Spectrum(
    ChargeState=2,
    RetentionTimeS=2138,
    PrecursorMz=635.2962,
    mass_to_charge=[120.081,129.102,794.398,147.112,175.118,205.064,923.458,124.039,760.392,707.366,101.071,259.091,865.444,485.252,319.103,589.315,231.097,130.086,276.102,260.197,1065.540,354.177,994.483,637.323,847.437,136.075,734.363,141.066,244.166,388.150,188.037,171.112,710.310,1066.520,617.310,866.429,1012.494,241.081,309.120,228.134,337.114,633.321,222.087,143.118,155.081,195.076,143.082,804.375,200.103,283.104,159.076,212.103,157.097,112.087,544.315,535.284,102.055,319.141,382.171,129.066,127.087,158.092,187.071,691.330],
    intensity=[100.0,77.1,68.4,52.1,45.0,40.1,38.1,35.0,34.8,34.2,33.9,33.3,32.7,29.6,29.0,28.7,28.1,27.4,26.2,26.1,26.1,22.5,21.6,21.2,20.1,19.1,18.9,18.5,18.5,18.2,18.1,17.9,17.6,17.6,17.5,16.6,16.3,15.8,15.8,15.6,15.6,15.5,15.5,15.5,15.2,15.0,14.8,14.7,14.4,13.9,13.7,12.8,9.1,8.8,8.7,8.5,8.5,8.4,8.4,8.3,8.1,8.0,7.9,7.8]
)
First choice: GM[+15.9949]AAYSELQQR
Est. probability: 99%
Theoretical neutral mass: 1268.5819 Da
Bond coverage: 6 of 10
Taxon: Chlorella vulgaris
Order not shown by the fragments: G1-M2, S6-E7, L8-Q10
Fragment matches:
| m/z | ion |
|---|---|
| 101.071 | Imm-Q |
| 102.055 | Imm-E |
| 112.087 | Imm-R-NH3 |
| 136.075 | Imm-Y |
| 141.066 | b2-CH4SO |
| 158.092 | y1-NH3 |
| 175.118 | y1 |
| 205.064 | b2 |
| 212.103 | b3-CH4SO |
| 276.102 | b3 |
| 544.315 | y4 |
| 760.392 | y6 |
| 923.458 | y7 |
| 994.483 | y8 |
| 1065.540 | y9 |

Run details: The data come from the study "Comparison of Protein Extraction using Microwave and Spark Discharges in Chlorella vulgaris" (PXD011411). Sample organism: Chlorella vulgaris. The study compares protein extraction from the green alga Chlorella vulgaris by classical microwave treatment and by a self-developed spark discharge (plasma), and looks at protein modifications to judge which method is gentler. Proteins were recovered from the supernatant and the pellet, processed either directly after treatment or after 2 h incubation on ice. Sample conditions: material: whole cells; treatment: spark discharge; extract: pellet; time: directly processed. The protease here was trypsin. Peptides were fragmented with HCD and the spectra were recorded on Q Exactive.